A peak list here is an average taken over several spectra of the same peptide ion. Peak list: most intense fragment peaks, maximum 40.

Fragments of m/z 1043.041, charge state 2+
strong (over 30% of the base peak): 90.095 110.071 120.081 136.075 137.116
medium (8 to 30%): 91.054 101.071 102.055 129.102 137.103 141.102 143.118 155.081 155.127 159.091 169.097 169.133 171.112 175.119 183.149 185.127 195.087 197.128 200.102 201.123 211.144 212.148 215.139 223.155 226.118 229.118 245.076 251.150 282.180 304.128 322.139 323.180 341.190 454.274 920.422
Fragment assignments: 155.127 y1, 212.148 y2, 341.190 y3, 454.274 y4, 322.139 b3, 920.422 b8, 137.116 y1-H2O, 323.180 y3-H2O, 304.128 b3-H2O, 101.071 imm(Q), 102.055 imm(E), 110.071 imm(H), 136.075 imm(Y)
Ranked matches:
* ASYLQYGHIAGIDEILEGK(+8.01), 90%
Modifications: a heavy SILAC label on K19 | Chemical formula: C88[13C]6H145N21[15N]2O30 | Monoisotopic mass: 2084.0670 Da | Share of listed intensity explained: 47% | Bond coverage: 6 of 18 | Order not shown by the fragments: A1-Y3, L4-H8, I9-I15

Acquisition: The biological source of the sample is Escherichia coli. Precursors were fragmented using HCD.